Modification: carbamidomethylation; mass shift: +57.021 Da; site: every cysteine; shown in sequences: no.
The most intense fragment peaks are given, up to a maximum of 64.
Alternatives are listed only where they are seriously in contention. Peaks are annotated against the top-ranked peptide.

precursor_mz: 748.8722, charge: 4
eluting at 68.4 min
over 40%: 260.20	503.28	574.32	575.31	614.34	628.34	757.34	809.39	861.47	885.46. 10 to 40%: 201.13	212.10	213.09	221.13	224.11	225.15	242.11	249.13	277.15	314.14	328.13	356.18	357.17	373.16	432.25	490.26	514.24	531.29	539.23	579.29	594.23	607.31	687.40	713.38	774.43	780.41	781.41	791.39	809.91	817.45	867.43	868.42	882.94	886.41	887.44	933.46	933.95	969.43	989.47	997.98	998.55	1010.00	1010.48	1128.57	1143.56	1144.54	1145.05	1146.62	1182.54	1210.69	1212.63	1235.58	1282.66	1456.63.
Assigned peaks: 260.20 (y2) | 432.25 (y4) | 503.28 (y5) | 574.32 (y6) | 687.40 (y7) | 774.43 (y8) | 861.47 (y9) | 1282.66 (y13) | 809.39 (y16^2) | 882.94 (y17^2) | 933.46 (y18^2) | 997.98 (y19^2) | 614.34 (b6) | 885.46 (b9) | 998.55 (b10) | 1128.57 (y12-17) | 989.47 (y19-17^2) | 780.41 (b8-18) | 867.43 (b9-18) | 868.42 (b9-17) | 1144.54 (b22-18^2) | 373.16 (internal-PSGM)
Interpretation: KLPSGMPSSLETFYGDHNGISSIAAGDLK
Confidence in the match: 99%
Modifications: none
Chemical formula: C131H206N34O44S
Matched intensity: 49%
Bond coverage: 14 of 28
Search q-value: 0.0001

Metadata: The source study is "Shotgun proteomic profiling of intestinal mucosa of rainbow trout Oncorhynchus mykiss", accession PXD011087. The origin of the sample is Oncorhynchus mykiss. Experimental condition: material: posterior intestinal mucosa; treatment: mock exposure (sterile tryptic soya broth); time: 3 days post exposure; extract: FASP tryptic digest. The peptides result from digestion with trypsin. Instrument for these spectra: TripleTOF 5600.